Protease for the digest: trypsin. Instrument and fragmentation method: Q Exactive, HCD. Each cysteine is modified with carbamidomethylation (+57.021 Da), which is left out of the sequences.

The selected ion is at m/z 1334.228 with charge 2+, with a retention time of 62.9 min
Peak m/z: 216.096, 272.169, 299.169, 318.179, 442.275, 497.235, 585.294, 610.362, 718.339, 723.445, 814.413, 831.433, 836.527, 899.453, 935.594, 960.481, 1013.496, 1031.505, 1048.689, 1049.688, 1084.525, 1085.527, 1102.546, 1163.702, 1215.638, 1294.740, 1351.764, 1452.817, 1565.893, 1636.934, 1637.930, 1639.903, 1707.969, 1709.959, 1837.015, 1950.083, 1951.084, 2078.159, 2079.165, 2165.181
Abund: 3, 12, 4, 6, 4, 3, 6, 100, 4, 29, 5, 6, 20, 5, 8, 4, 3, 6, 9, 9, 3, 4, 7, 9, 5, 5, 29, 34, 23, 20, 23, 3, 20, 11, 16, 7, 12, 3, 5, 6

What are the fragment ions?
216.096: int QS, 272.169: y_2, 299.169: int LGQ, 318.179: b_3, 442.275: y_4, 610.362: y_6, 718.339: b_7, 723.445: y_7, 814.413: b_8-NH3, 831.433: b_8, 836.527: y_8, 935.594: y_9, 960.481: b_9, 1013.496: b_10-H2O, 1031.505: b_10, 1048.689: y_10, 1049.688: y_10 13C, 1084.525: b_11-H2O, 1085.527: b_11-NH3, 1102.546: b_11, 1163.702: y_11, 1215.638: b_12, 1294.740: y_12, 1351.764: y_13, 1452.817: y_14, 1565.893: y_15, 1636.934: y_16, 1637.930: y_16 13C, 1707.969: y_17, 1837.015: y_18, 1950.083: y_19, 1951.084: y_19 13C, 2078.159: y_20, 2079.165: y_20 13C, 2165.181: y_21

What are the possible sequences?
* GFLGQSQLEAALTGMDLVIIPAGIPR - high

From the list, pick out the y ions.
y2, y4, y6, y7, y8, y9, y10, y11, y12, y13, y14, y15, y16, y17, y18, y19, y20 and y21.

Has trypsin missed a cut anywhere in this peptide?
Count: 0.

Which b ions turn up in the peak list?
b3, b7, b8, b9, b10, b11 and b12.